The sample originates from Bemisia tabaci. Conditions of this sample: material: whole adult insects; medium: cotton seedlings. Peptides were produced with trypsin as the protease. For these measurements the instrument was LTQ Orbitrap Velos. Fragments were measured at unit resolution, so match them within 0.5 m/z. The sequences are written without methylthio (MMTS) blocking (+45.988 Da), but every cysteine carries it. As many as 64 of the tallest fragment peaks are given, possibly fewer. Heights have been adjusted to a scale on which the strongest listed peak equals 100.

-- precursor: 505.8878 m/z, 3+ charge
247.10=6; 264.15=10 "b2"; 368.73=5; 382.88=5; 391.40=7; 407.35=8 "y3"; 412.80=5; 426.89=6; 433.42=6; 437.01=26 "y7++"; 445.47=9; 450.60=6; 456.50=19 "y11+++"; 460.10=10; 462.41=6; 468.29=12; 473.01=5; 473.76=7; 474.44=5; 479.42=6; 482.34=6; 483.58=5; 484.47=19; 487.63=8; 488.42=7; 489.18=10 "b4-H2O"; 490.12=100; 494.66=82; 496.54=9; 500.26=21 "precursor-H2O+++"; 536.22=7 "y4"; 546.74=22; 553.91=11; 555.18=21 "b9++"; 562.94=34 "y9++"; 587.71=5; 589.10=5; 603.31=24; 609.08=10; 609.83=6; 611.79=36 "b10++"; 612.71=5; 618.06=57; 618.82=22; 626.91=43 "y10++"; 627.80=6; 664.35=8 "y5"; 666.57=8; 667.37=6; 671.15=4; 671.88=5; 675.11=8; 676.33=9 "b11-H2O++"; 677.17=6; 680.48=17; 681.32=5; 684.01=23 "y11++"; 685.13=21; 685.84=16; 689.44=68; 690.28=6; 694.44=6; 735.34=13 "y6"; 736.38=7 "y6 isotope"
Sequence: CNQDHHAQELFK
Assignment confidence: 99%
Not ruled out: none in contention
Precursor mass error: +1.4 ppm
Matched intensity: 30%
Bonds covered: 9 of 11